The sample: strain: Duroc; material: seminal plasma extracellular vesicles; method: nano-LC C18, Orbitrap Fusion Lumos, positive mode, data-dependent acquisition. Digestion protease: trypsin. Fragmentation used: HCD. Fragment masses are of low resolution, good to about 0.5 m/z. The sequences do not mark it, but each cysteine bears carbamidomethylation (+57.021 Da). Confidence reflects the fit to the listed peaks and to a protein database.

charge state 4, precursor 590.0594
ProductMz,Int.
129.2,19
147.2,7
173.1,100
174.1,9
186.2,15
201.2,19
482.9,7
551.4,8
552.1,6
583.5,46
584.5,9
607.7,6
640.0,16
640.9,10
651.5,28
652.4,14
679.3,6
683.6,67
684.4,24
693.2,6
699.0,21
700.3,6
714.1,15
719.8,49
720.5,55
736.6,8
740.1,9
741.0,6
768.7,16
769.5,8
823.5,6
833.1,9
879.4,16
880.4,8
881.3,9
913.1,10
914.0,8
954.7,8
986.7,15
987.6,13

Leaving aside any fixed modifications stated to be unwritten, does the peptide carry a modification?
Yes. Modification entry: oxidation on M19.

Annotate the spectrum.
173.1 [a2], 683.6 [y13^2], 719.8 [y20^3], 583.5 [y11^2], 201.2 [b2], 129.2 [y1-H2O], 768.7 [y15^2], 879.4 [b8], 640.0 [y12^2], 986.7 [y18^2], 913.1 [y17^2], 833.1 [y16^2], 740.1 [y14^2], 551.4 [y5], 880.4 [b8 M+1], 147.2 [y1], 693.2 [b6]

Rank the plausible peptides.
#1 SLGKFCEGLSILNRGSSGM(ox)TVK (firm)